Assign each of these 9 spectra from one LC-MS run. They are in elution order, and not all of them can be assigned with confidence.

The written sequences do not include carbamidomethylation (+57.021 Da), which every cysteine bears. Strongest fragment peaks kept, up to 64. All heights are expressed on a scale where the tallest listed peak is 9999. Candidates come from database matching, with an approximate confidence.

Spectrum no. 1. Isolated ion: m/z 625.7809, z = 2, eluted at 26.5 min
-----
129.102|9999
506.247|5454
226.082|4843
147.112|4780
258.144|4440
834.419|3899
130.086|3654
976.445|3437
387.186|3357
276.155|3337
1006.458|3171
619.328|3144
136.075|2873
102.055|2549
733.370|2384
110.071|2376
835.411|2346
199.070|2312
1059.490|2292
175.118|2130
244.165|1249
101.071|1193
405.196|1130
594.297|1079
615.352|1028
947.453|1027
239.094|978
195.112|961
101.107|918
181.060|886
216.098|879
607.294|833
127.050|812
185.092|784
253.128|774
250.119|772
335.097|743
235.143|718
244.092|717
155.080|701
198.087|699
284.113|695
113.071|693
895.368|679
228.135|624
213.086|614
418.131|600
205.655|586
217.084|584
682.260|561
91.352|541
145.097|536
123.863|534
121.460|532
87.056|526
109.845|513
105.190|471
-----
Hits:
#1 ENGDTNLTEEK isolated at M+1 (very high, 99%)
Fragment annotation: 87.056: immonium N, 101.107: immonium K, 102.055: a1, 129.102: y1-H2O, 130.086: y1-NH3, 147.112: y1, 216.098: a2, 226.082: b2-H2O, 228.135: internal NL, 244.092: b2, 258.144: y2-H2O, 276.155: y2, 387.186: y3-H2O, 405.196: y3, 506.247: y4, 619.328: y5, 733.370: y6, 834.419: y7, 1006.458: y9

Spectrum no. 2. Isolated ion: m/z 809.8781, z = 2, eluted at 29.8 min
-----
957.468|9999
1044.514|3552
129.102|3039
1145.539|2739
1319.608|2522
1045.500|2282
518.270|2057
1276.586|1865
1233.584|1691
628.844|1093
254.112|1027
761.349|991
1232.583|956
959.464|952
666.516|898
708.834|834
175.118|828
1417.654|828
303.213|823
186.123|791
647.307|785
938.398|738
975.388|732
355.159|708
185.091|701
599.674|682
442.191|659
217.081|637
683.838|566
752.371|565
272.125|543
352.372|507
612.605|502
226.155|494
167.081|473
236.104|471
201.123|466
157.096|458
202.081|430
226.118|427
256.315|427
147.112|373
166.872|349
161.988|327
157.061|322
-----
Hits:
#1 NSPSSTSPVNEAANSR isolated at M+1 (very high, 99%)
Fragment annotation: 157.096: internal SP-CO, 167.081: internal SP-H2O, 175.118: y1, 185.091: internal SP, 202.081: b2, 254.112: internal SPS-H2O, 272.125: internal SPS, 518.270: y5, 647.307: y6, 708.834: y14++, 761.349: y7, 957.468: y9, 1044.514: y10, 1145.539: y11, 1232.583: y12, 1233.584: y12 isotope, 1319.608: y13

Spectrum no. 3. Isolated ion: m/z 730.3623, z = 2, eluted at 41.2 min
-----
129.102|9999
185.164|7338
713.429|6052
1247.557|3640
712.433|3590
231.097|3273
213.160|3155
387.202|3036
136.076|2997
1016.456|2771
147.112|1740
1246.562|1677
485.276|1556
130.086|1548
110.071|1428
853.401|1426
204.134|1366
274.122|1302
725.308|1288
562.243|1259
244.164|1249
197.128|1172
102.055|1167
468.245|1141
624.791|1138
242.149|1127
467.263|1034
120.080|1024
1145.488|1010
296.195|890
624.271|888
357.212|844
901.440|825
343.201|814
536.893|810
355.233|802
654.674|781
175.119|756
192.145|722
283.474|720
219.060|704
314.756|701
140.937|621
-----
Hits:
#1 VITEYKYNEDGK isolated at M+1 (very high, 99%)
Fragment annotation: 102.055: immonium E, 129.102: y1-H2O, 130.086: y1-NH3, 136.076: immonium Y, 147.112: y1, 185.164: a2, 204.134: y2, 213.160: b2, 296.195: b3-H2O, 562.243: y5, 725.308: y6, 853.401: y7, 1016.456: y8, 1246.562: y10, 1247.557: y10 isotope

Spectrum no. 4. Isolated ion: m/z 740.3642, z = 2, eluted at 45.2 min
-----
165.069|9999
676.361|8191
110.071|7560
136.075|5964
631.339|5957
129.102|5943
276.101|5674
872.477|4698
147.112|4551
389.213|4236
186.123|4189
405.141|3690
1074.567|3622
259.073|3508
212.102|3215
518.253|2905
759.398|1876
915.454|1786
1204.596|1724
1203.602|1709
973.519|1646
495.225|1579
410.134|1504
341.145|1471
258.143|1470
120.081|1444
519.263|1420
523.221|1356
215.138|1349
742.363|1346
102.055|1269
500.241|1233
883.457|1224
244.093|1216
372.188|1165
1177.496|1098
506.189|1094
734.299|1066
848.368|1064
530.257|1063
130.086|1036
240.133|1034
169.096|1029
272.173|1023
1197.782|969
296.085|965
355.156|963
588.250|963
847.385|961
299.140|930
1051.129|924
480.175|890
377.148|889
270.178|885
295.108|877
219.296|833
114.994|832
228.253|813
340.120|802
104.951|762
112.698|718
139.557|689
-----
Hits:
#1 M[+15.9949]QETTLQLENQK isolated at M+1 (very high, 99%)
Fragment annotation: 102.055: immonium E, 129.102: y1-H2O, 130.086: y1-NH3, 147.112: y1, 212.102: b2-CH4SO, 258.143: y2-NH3, 259.073: b2-NH3, 276.101: b2, 341.145: b3-CH4SO, 372.188: y3-NH3, 377.148: a3, 389.213: y3, 405.141: b3, 500.241: y4-H2O, 506.189: b4, 518.253: y4, 631.339: y5, 742.363: y6-NH3, 759.398: y6, 848.368: b7, 872.477: y7, 973.519: y8, 1074.567: y9, 1203.602: y10, 1204.596: y10 isotope

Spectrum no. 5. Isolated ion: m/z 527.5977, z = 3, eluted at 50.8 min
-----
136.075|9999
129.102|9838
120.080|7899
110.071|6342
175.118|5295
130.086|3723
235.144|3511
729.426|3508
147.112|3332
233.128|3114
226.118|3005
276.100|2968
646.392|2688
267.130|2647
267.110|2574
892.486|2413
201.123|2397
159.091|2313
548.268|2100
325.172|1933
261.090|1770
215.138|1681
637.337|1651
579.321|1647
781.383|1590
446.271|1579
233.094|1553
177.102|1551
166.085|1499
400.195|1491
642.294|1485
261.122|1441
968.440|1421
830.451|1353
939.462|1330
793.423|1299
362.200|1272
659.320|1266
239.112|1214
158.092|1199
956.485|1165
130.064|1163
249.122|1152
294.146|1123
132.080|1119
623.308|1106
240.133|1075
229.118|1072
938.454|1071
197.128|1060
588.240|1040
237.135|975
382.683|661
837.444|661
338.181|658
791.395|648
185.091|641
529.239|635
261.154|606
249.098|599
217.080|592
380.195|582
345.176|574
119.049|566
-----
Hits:
#1 YVHELFDKADTNK isolated at M+1 (very high, 99%)
Fragment annotation: 110.071: immonium H, 120.080: immonium F, 129.102: y1-H2O, 130.086: y1-NH3, 136.075: immonium Y, 147.112: y1, 235.144: a2, 261.154: y2, 345.176: y3-NH3, 362.200: y3, 400.195: b3, 529.239: b4, 548.268: y5, 659.320: y11++, 791.395: y7, 938.454: y8, 939.462: y8 isotope

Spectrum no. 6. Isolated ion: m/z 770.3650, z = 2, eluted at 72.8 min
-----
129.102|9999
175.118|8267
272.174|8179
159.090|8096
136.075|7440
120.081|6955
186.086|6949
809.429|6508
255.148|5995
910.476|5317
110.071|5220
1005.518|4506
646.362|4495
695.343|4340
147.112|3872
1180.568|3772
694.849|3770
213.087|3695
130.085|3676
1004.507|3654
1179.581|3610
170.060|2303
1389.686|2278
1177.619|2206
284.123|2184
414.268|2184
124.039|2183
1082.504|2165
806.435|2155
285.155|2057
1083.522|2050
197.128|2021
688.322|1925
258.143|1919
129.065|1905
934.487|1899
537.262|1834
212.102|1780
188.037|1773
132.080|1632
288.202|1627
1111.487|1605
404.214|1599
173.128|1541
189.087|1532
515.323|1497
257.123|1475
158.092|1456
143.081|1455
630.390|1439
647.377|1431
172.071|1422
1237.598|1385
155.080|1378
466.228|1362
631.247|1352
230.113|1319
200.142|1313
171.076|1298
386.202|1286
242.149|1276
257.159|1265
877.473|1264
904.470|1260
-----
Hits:
#1 STN[+0.9840]GPGDTYMLQVR (low, 45%)
#2 STNGPGDTYMLQVR isolated at M+1 (low, 45%)
Fragment annotation, assuming the first: 136.075: immonium Y, 158.092: y1-NH3, 171.076: b2-H2O, 175.118: y1, 189.087: b2, 212.102: internal GPG, 257.159: y2-NH3, 515.323: y4, 646.362: y5, 809.429: y6, 910.476: y7, 1082.504: y9, 1179.581: y10

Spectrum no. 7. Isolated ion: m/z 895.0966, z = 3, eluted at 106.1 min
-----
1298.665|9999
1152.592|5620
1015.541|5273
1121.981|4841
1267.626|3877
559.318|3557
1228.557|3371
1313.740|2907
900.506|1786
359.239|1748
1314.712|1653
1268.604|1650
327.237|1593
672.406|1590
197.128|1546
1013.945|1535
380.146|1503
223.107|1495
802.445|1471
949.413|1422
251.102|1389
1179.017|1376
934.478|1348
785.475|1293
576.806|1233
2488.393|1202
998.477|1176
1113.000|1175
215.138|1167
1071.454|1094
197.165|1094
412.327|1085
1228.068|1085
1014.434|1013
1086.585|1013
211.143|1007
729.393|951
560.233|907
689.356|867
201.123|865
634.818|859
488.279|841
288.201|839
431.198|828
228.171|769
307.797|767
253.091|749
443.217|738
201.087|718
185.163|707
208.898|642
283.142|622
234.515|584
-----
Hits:
#1 KVVITDEGDDDDLDHDDLLAEAIR isolated at M+1 (very high, 99%)
Fragment annotation: 197.128: internal IT-H2O, 201.087: internal AE, 211.143: b2-NH3, 215.138: internal IT, 228.171: b2, 253.091: internal DH, 288.201: y2, 327.237: b3, 359.239: y3, 488.279: y4, 559.318: y5, 576.806: y10++, 672.406: y6, 785.475: y7, 900.506: y8, 949.413: b17++, 1013.945: y18++, 1015.541: y9, 1071.454: y19++, 1113.000: y20-H2O++, 1121.981: y20++, 1152.592: y10, 1228.068: y22++, 1267.626: y11, 1268.604: y23-H2O++

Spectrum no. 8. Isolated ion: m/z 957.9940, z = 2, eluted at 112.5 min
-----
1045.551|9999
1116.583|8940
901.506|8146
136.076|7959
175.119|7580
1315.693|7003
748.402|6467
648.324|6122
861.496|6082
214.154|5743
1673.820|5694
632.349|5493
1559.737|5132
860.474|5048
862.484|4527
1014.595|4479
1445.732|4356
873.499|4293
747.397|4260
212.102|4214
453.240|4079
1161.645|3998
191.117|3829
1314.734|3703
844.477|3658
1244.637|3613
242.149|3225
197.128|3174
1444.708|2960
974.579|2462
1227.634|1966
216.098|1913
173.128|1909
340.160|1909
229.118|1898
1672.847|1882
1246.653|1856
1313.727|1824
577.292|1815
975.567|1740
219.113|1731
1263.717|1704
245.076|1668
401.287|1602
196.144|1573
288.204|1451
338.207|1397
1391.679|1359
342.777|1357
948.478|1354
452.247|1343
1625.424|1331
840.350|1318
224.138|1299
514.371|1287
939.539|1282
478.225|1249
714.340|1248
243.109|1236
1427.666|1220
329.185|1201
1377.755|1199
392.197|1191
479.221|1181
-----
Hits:
#1 TVSSYN[+0.9840]TFLGSQDLILR (high, 90%)
Fragment annotation: 136.076: immonium Y, 173.128: a2, 175.119: y1, 288.204: y2, 401.287: y3, 514.371: y4, 844.477: y7, 901.506: y8, 1014.595: y9, 1161.645: y10, 1377.755: y12

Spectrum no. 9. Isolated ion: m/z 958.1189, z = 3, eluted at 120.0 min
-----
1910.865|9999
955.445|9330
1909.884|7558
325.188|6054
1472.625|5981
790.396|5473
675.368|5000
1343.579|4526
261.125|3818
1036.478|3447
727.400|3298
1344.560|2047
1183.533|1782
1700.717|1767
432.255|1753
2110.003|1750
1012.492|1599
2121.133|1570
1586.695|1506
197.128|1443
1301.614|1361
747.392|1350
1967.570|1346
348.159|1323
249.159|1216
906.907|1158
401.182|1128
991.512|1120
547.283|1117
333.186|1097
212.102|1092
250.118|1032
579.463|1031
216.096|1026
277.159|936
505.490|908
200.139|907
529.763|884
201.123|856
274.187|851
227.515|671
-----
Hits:
#1 LM[+15.9949]SANTQSIPINIECFMDDKDVTGR isolated at M+1 (high, 95%)
Fragment annotation: 197.128: b2-CH4SO, 201.123: internal SI, 216.096: internal NT, 261.125: b2, 325.188: internal PIN, 333.186: y3, 348.159: b3, 401.182: b4-H2O, 432.255: y4, 547.283: y5, 675.368: y6, 790.396: y7, 906.907: y15++, 955.445: y16++, 1036.478: y9, 1183.533: y10, 1343.579: y11, 1472.625: y12, 1909.884: y16, 2110.003: y18

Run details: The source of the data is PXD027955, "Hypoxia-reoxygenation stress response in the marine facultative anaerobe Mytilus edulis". Organism(s): Mytilus edulis. Sample conditions: material: digestive gland mitochondria; extract: phosphoprotein enrichment; treatment: normoxic control. The digesting enzyme was trypsin. Run on Q Exactive.